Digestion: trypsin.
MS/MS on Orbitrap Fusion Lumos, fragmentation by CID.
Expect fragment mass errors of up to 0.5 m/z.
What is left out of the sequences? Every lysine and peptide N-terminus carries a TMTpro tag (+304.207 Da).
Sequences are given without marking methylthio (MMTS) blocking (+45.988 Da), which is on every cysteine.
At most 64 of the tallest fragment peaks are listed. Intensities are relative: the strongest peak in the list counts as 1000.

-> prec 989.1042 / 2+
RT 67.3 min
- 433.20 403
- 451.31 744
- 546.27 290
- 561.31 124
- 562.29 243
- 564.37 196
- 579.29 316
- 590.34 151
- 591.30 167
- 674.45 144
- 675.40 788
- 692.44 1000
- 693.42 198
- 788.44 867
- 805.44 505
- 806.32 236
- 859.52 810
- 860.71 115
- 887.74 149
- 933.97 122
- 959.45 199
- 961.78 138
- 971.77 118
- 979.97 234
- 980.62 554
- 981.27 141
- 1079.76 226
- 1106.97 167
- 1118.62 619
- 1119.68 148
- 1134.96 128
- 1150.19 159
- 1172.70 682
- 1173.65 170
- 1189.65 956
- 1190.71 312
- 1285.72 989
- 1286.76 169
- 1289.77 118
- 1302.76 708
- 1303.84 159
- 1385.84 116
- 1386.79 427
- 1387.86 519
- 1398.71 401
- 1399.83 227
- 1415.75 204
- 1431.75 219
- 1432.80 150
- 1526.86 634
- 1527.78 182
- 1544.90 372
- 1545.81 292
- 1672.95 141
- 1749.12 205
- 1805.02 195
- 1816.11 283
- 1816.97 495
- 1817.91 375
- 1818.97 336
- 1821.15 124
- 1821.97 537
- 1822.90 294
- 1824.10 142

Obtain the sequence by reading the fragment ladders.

The precursor at m/z 989.1042 with charge 2+ has a neutral mass of 1976.194 Da.

Beginning at water plus a proton (19.018), read the y ions from the C-terminus:
y1 451.31: +432.29 = K(+304.21)
y2 579.29: +127.98 = Q
y3 692.44: +113.15 = L/I
y4 805.44: +113.00 = L/I
y? 1118.62: +313.18 = residues left unassigned
y? 1189.65: +71.03 = A
y? 1302.76: +113.11 = L/I
y? 1431.75: +128.99 = E
y? 1544.90: +113.15 = L/I
Final y -> MH+: 432.30 = Q with the terminal +304.21

Take a proton (1.007) as the start and read the b series from the N-terminus:
b1 433.20: +432.19 = Q with the terminal +304.21
b2 546.27: +113.07 = L/I
b3 675.40: +129.13 = E
b4 788.44: +113.04 = L/I
b5 859.52: +71.08 = A
b? 1172.70: +313.18 = residues left unassigned
b? 1285.72: +113.02 = L/I
b? 1398.71: +112.99 = L/I
b? 1526.86: +128.15 = Q
MH+ minus water minus the last b ion: 432.33 = K(+304.21)

From these steps alone: QLELA[gap 313.18]LLQK. Any L could be I.

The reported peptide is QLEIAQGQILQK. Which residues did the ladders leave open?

QGQ accounts for the 313.18 gap (calc. 313.139).
Peptide mass: 1976.192 Da (calculated).

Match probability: 99%
Ion assignments: 433.20 is b1; 451.31 is y1; 546.27 is b2; 561.31 is y2-H2O; 562.29 is y2-NH3; 579.29 is y2; 674.45 is y3-H2O; 675.40 is b3; 692.44 is y3; 693.42 is y3 isotope; 788.44 is b4; 805.44 is y4; 806.32 is y4 isotope; 859.52 is b5; 860.71 is b5 isotope; 979.97 is precursor-H2O 2+; 1118.62 is y7; 1119.68 is y7 isotope; 1172.70 is b8; 1173.65 is b8 isotope; 1189.65 is y8; 1190.71 is y8 isotope; 1285.72 is b9; 1286.76 is b9 isotope; 1302.76 is y9; 1303.84 is y9 isotope; 1398.71 is b10; 1399.83 is b10 isotope; 1431.75 is y10; 1432.80 is y10 isotope; 1526.86 is b11; 1527.78 is b11 isotope; 1544.90 is y11; 1545.81 is y11 isotope